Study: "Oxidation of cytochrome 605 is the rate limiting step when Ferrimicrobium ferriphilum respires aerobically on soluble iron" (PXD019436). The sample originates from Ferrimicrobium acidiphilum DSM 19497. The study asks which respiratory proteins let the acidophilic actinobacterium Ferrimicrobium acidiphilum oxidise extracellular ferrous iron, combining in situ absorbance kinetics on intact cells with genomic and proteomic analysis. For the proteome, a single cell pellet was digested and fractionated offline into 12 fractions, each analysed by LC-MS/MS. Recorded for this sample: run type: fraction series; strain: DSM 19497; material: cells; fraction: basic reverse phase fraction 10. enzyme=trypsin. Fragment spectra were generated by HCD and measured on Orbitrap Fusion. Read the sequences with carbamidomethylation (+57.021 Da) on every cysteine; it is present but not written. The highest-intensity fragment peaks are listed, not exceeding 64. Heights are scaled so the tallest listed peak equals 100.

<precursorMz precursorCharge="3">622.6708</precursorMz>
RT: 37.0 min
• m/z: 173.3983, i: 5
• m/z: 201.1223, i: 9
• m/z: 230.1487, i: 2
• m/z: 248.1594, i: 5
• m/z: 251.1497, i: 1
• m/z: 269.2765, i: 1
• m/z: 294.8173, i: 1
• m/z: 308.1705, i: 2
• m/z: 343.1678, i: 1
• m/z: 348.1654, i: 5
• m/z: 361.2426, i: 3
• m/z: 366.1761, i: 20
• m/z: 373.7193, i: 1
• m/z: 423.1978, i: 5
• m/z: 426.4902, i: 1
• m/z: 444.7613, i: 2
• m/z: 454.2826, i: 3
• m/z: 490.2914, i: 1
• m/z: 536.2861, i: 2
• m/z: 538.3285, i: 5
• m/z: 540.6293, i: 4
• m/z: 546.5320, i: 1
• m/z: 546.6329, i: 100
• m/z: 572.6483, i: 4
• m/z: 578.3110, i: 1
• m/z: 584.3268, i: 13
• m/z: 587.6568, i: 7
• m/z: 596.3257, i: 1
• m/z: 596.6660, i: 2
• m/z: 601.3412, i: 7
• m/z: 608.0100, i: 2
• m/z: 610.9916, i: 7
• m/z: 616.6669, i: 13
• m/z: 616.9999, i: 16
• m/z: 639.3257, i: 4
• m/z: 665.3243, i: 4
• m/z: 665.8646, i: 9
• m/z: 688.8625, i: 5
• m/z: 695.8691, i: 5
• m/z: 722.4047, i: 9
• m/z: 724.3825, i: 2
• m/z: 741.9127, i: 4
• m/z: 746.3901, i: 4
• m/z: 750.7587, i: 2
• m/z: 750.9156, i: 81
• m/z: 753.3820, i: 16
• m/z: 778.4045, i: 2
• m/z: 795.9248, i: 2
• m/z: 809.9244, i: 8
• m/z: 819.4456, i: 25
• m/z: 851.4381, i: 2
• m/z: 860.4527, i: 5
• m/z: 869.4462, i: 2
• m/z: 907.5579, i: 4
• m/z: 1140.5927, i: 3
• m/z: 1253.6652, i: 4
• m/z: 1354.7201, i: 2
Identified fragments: 201.1223 -> a2 | 230.1487 -> y2-H2O | 248.1594 -> y2 | 251.1497 -> int LH | 308.1705 -> int LHG | 348.1654 -> b3-H2O | 361.2426 -> y3 | 366.1761 -> b3 | 423.1978 -> b4 | 444.7613 -> y7 2+ | 490.2914 -> y4 | 536.2861 -> b5 | 546.6329 -> y14 3+ | 584.3268 -> y15 3+ | 601.3412 -> y10 2+ | 616.6669 -> p-H2O 3+ | 616.9999 -> p-NH3 3+ | 665.3243 -> b6 | 665.8646 -> y11 2+ | 688.8625 -> b12 2+ | 722.4047 -> y12 2+ | 741.9127 -> y13-H2O 2+ | 750.9156 -> y13 2+ | 753.3820 -> b13 2+ | 778.4045 -> b7 | 809.9244 -> b14 2+ | 819.4456 -> y14 2+ | 851.4381 -> b15-H2O 2+ | 860.4527 -> b15 2+
Best candidate: DLHGIELAQ[Deamidated]RLEELTK
Match probability: 95%
Modified residues: deamidation on Q9 | Formula: C81H136N22O28 | Calculated monoisotopic mass: 1864.9894 Da | Precursor error: +0.6 ppm | Explained intensity: 82% | Cleavages seen: 12 of 15 | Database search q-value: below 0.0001 | Organism: Ferrimicrobium acidiphilum | Measured neutral mass: 1864.991 Da | Order not shown by the fragments: A8-Q9, R10-E12